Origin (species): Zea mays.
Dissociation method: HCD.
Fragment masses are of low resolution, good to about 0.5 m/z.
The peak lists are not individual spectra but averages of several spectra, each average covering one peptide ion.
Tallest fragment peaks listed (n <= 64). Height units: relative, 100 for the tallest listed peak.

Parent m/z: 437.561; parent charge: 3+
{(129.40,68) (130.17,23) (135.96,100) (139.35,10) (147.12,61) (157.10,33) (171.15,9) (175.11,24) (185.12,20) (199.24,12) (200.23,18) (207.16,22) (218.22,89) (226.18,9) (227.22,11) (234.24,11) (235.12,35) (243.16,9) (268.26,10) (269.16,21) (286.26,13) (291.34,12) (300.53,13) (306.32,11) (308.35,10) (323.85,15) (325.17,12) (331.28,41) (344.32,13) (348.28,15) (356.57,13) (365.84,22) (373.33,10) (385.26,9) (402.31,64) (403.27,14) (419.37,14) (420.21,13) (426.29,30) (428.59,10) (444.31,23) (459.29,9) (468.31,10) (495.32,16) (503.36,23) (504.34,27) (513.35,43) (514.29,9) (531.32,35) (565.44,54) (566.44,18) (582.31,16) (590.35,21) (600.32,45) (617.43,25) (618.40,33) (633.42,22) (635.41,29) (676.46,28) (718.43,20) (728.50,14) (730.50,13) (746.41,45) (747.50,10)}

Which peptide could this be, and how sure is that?
ERTGSSQYAIAK (almost certain)

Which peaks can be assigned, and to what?
147.12 -> y1, 218.22 -> y2, 331.28 -> y3, 402.31 -> y4, 565.44 -> y5, 286.26 -> b2, 444.31 -> b4, 531.32 -> b5, 618.40 -> b6, 746.41 -> b7, 200.23 -> y2-H2O, 385.26 -> y4-NH3, 269.16 -> b2-NH3, 426.29 -> b4-H2O, 503.36 -> a5, 513.35 -> y10 2+ or b5-H2O, 135.96 -> immonium Y, 403.27 -> y4 iso1, 566.44 -> y5 iso1, 747.50 -> b7 iso1